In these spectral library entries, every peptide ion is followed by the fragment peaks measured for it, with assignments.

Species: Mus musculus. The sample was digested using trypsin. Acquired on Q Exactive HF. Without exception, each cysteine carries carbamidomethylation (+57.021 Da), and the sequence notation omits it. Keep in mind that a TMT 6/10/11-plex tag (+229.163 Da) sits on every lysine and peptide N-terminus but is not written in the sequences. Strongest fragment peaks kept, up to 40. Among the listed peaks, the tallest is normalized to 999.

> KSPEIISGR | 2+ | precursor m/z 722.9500
Masse 1287.766 Int. 999
Masse 450.782 Int. 732 "b4²⁺"
Masse 230.170 Int. 726 "tag ion"
Masse 1290.775 Int. 643
Masse 1289.775 Int. 581
Masse 1286.767 Int. 506
Masse 507.324 Int. 420 "b5²⁺"
Masse 175.119 Int. 373 "y1"
Masse 900.558 Int. 343 "b4"
Masse 587.429 Int. 315 "b1"
Masse 545.341 Int. 297 "y5"
Masse 714.439 Int. 279 "precursor-NH3²⁺"
Masse 493.326 Int. 273
Masse 771.438 Int. 239 "y7"
Masse 858.465 Int. 215 "y8"
Masse 563.866 Int. 212 "b6²⁺"
Masse 1270.742 Int. 199
Masse 1013.643 Int. 174 "b5"
Masse 1272.748 Int. 162
Masse 1269.743 Int. 156
Masse 436.785 Int. 143
Masse 674.461 Int. 135 "b2"
Masse 110.072 Int. 131
Masse 713.942 Int. 129 "precursor-H2O²⁺"
Masse 158.093 Int. 128 "y1-NH3"
Masse 319.172 Int. 124 "y3"
Masse 607.381 Int. 120 "b7²⁺"
Masse 1215.732 Int. 113
Masse 559.434 Int. 103 "a1"
Masse 159.133 Int. 102
Masse 112.088 Int. 101 "imm(R-NH3)"
Masse 872.561 Int. 96 "a4"
Masse 692.933 Int. 95
Masse 707.946 Int. 93
Masse 646.465 Int. 92 "a2"
Masse 432.257 Int. 90 "y4"
Masse 549.870 Int. 87
Masse 155.126 Int. 85
Masse 188.160 Int. 81
Masse 302.147 Int. 79 "y3-NH3"
Estimated confidence: 99%

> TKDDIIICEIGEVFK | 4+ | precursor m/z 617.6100
Masse 572.853 Int. 999 "b6²⁺"
Masse 459.769 Int. 991 "b4²⁺"
Masse 523.345 Int. 823 "y2"
Masse 516.311 Int. 749 "b5²⁺"
Masse 376.276 Int. 471 "y1"
Masse 629.395 Int. 386 "b7²⁺"
Masse 663.906 Int. 250
Masse 773.932 Int. 217 "b9²⁺"
Masse 808.478 Int. 216 "y5"
Masse 558.856 Int. 215
Masse 622.414 Int. 199 "y3"
Masse 230.170 Int. 180 "tag ion"
Masse 709.411 Int. 161 "b8²⁺"
Masse 102.055 Int. 160 "imm(E)"
Masse 402.255 Int. 153 "b3²⁺"
Masse 120.081 Int. 151 "imm(F)"
Masse 133.043 Int. 129 "imm(C(cam))"
Masse 459.268 Int. 112
Masse 695.413 Int. 112
Masse 187.071 Int. 112 "internal GE"
Masse 290.081 Int. 111 "internal CE"
Masse 572.353 Int. 104
Masse 515.812 Int. 100
Masse 918.530 Int. 98 "b4"
Masse 1144.698 Int. 94 "b6"
Masse 728.428 Int. 85
Masse 1031.616 Int. 78 "b5"
Masse 183.113 Int. 51
Masse 751.456 Int. 49 "y4"
Masse 759.934 Int. 48
Masse 628.894 Int. 45
Masse 615.398 Int. 44
Masse 522.342 Int. 42
Masse 1257.785 Int. 40 "b7"
Masse 170.045 Int. 39
Masse 262.086 Int. 36 "internal CE-CO"
Masse 403.165 Int. 32 "internal ICE"
Masse 159.076 Int. 32 "internal GE-CO"
Masse 201.123 Int. 28
Masse 423.777 Int. 28
Estimated confidence: 99%

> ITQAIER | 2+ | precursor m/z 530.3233
Masse 230.171 Int. 999 "tag ion"
Masse 175.119 Int. 597 "y1"
Masse 376.276 Int. 514
Masse 643.394 Int. 309 "b4"
Masse 572.362 Int. 294 "b3"
Masse 902.512 Int. 239
Masse 143.118 Int. 175
Masse 717.390 Int. 149 "y6"
Masse 901.512 Int. 147
Masse 110.072 Int. 142
Masse 102.056 Int. 136 "imm(E)"
Masse 489.360 Int. 136
Masse 301.151 Int. 135 "internal TQA"
Masse 343.255 Int. 135 "b1"
Masse 158.093 Int. 135 "y1-NH3"
Masse 905.522 Int. 134
Masse 315.260 Int. 128 "a1"
Masse 443.326 Int. 109
Masse 444.302 Int. 100 "b2"
Masse 230.114 Int. 97
Masse 486.282 Int. 95
Masse 116.071 Int. 94
Masse 112.088 Int. 93 "imm(R-NH3)"
Masse 188.160 Int. 90
Masse 586.414 Int. 82
Masse 615.404 Int. 80 "a4"
Masse 304.162 Int. 75 "y2"
Masse 199.072 Int. 75
Masse 248.181 Int. 74
Masse 330.243 Int. 73
Masse 269.125 Int. 65
Masse 255.146 Int. 63
Masse 176.160 Int. 63
Masse 414.737 Int. 63
Masse 155.082 Int. 62
Masse 756.484 Int. 61 "b5"
Masse 186.153 Int. 57
Masse 287.135 Int. 56 "y2-NH3"
Masse 329.238 Int. 56
Masse 502.364 Int. 53
Estimated confidence: 99%

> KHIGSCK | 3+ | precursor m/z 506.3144
Masse 230.170 Int. 999 "tag ion"
Masse 110.072 Int. 310 "imm(H)"
Masse 348.749 Int. 295
Masse 680.351 Int. 235
Masse 362.747 Int. 213 "b2²⁺"
Masse 400.276 Int. 178
Masse 376.276 Int. 145 "y1"
Masse 280.221 Int. 142
Masse 188.160 Int. 123
Masse 287.192 Int. 118
Masse 587.428 Int. 106 "b1"
Masse 680.905 Int. 105
Masse 793.445 Int. 104 "y5"
Masse 372.281 Int. 99
Masse 247.197 Int. 94
Masse 272.192 Int. 93
Masse 248.181 Int. 86
Masse 294.217 Int. 84 "b1²⁺"
Masse 175.119 Int. 81
Masse 1202.675 Int. 78
Masse 173.150 Int. 71
Masse 681.417 Int. 71
Masse 176.160 Int. 68
Masse 930.502 Int. 63 "y6"
Masse 301.243 Int. 63
Masse 680.404 Int. 61
Masse 405.293 Int. 60
Masse 580.336 Int. 58
Masse 273.212 Int. 56
Masse 186.153 Int. 56
Masse 490.320 Int. 55
Masse 430.304 Int. 54
Masse 623.341 Int. 54 "y3"
Masse 1204.679 Int. 53
Masse 175.156 Int. 49
Masse 433.308 Int. 45
Masse 303.223 Int. 45
Masse 679.902 Int. 45
Masse 1208.681 Int. 43
Masse 273.176 Int. 43
Estimated confidence: 99%